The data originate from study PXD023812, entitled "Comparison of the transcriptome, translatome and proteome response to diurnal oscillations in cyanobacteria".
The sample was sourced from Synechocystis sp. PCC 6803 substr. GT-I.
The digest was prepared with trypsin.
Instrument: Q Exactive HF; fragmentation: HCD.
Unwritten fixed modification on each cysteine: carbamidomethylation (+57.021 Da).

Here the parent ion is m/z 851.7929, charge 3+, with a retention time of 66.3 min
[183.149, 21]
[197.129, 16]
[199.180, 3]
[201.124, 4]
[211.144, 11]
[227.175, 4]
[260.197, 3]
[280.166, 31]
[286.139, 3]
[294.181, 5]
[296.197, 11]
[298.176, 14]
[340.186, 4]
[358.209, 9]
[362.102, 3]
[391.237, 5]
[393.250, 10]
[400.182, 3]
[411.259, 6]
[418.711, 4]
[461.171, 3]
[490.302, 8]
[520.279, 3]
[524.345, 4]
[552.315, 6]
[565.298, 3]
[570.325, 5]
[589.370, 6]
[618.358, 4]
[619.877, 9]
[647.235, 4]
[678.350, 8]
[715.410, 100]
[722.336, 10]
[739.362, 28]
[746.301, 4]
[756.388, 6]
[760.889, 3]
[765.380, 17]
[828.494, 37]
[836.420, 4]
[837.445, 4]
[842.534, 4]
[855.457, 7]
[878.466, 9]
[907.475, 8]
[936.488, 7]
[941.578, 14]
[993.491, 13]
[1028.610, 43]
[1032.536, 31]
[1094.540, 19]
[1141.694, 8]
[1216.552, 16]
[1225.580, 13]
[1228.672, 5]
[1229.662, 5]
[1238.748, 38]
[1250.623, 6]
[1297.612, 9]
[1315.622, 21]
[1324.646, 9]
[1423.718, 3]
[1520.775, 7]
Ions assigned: y6 (715.41), y9 (1028.61), y11 (1238.75), y7 (828.49), int. PIS-H2O (280.17), b8-NH3 (739.36), int. PI-CO (183.15), b13 (1315.62), b12 (1216.55), int. VP (197.13), y8 (941.58), int. PIS (298.18), int. PI (211.14), y11 2+ (619.88), b13-H2O (1297.61), y6 2+ (358.21), y10 (1141.69), b9 (855.46), b8 (756.39), int. PISI (411.26), b6-H2O (552.32), b6 (570.33), b9-H2O (837.45), int. TV (201.12), int. PISIL (524.35), int. IL (227.18), y5 (618.36), int. IL-CO (199.18), int. MN[+0.9840]D (362.10), int. VMN[+0.9840]D (461.17), int. VGE (286.14)
Sequence: ALGQTVGEVMN[+0.9840]DVPISILPTQTLR (85%)
Modifications: deamidation on N11
Calculated monoisotopic mass: 2552.3520 Da
Bonds covered: 11 of 23
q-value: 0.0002
Residues the ladder does not order: A1-V6, G7-E8, M10-D12, T20-R24